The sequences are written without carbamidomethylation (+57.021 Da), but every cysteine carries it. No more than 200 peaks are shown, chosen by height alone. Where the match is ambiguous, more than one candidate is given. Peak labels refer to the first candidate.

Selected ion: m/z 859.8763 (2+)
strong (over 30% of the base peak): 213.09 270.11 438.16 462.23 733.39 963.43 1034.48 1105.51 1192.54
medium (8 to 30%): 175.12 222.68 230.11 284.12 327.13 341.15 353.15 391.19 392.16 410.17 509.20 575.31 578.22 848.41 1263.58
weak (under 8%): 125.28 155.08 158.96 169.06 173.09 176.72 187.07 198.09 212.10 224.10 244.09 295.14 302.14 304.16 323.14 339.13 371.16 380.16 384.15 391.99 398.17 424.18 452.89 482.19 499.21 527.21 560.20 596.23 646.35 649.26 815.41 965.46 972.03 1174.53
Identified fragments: 175.12 y1; 304.16 y2; 391.19 y3; 462.23 y4; 575.31 y5; 646.35 y6; 733.39 y7; 848.41 y8; 963.43 y9; 1034.48 y10; 1105.51 y11; 1192.54 y12; 1263.58 y13; 187.07 b2; 244.09 b3; 341.15 b4; 527.21 b6; 1174.53 y12-H2O; 169.06 b2-H2O; 323.14 b4-H2O; 438.16 b5-H2O; 509.20 b6-H2O; 596.23 b7-H2O; 499.21 a6; 155.08 GP internal; 212.10 GGP internal; 213.09 PD internal; 230.11 ASA internal; 270.11 GPD internal; 284.12 PDA internal; 327.13 GGPD internal; 371.16 PDAS internal
First choice: EGGPDASAADDSAIASER, almost certain
Mods: none; Formula: C67H107N21O32; Error: -0.6 ppm; Share of listed intensity explained: 85%; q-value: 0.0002

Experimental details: Origin (species): Verticillium dahliae JR2. Experimental condition: strain: JR2; material: mycelium; medium: potato dextrose medium; time: 5 days growth; extract: GFP-Trap pull-down eluate. enzyme=trypsin. Recorded on Q Exactive HF. Processing: isotope clusters collapsed and converted to charge 1; other peaks left as measured.